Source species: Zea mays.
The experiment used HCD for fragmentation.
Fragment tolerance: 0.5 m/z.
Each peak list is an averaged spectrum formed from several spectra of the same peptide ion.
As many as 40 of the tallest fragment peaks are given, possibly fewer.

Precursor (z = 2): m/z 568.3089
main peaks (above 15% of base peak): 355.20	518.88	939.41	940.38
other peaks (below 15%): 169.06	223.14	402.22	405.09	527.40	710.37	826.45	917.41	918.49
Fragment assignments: a2 = 169.06 | y3 = 355.20 | y9(2+) = 518.88 | y6 = 710.37 | y8 = 939.41 | y8+i = 940.38
Candidate: VPNDLLEHAK
Confidence: 0.99
Modifications: none
Formula: C50H82N14O16
Monoisotopic mass: 1134.6033 Da
Backbone bonds with an ion: 4 of 9
Residues whose order the peaks leave open: N3-D4, L5-E7, H8-K10